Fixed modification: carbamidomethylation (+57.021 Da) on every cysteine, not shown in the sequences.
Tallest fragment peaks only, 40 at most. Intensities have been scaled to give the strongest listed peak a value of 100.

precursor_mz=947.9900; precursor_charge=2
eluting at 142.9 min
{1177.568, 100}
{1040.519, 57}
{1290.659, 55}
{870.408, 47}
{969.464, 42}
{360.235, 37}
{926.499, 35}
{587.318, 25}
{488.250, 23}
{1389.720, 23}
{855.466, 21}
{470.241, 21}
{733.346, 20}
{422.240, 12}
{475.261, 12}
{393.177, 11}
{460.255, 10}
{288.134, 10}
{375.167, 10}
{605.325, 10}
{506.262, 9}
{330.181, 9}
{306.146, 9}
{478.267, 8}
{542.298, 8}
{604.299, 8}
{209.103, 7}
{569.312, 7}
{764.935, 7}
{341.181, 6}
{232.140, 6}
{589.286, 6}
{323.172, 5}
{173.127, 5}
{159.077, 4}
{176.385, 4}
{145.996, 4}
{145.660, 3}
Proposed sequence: GTFSLVIHAVHEEDRGK, 0.99
Chemical formula: C83H131N25O26; Bonds covered: 13 of 16; Order not fixed by the main ion series: G1-T2, R15-K17
Fragment annotation: y3 at 360.24, y4 at 475.26, y5 at 604.30, y6 at 733.35, y7 at 870.41, y8 at 969.46, y9 at 1040.52, y10 at 1177.57, y10++ at 589.29, y11 at 1290.66, y12 at 1389.72, b2 at 159.08, b3 at 306.15, b4 at 393.18, b5 at 506.26, b6 at 605.33, b8 at 855.47, b9 at 926.50, b3-H2O at 288.13, b4-H2O at 375.17, b5-H2O at 488.25, b6-H2O at 587.32, a5 at 478.27, internal-HA at 209.10

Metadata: The sample under study is from Homo sapiens. Proteolysis: trypsin. Fragmented using HCD.